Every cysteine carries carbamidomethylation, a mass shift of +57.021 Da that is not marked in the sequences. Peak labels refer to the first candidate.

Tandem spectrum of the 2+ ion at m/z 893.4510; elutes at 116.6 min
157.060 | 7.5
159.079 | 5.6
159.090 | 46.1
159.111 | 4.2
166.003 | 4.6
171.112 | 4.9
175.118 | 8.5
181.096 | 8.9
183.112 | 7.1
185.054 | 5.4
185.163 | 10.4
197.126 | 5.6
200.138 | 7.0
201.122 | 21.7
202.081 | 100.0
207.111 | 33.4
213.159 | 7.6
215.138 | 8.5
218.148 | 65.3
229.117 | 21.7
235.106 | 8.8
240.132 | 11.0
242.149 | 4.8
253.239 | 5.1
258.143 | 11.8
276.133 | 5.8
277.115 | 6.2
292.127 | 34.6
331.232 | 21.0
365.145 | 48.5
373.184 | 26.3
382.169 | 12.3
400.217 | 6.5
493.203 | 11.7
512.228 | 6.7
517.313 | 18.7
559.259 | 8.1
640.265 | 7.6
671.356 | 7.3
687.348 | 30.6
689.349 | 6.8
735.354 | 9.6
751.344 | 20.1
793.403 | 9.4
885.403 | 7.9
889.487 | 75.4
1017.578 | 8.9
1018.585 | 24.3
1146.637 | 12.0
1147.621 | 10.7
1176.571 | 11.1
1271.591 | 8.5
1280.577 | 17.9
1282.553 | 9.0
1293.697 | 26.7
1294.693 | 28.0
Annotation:
159.090	W immonium
185.054	b2-17
200.138	y2-18
201.122	y2-17
202.081	b2
218.148	y2
240.132	internal EK-18
258.143	internal EK
276.133	internal QF
277.115	internal FE
292.127	internal YQ
331.232	y3
365.145	b3
373.184	internal PFQ
493.203	b4
517.313	y4
559.259	internal PFQW
640.265	b5
889.487	y7
1017.578	y8
1146.637	y9
1293.697	y10
1294.693	y10 isotope
Best match: SNYQFEKPFQWLAK
ID confidence: confident
PTMs: none
Calculated monoisotopic mass: 1784.8886 Da
Precursor error: -0.6 ppm
Order taken from the database: S1-N2, P8-Q10, A13-K14

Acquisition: Digestion was done with trypsin. Acquisition instrument: Q Exactive.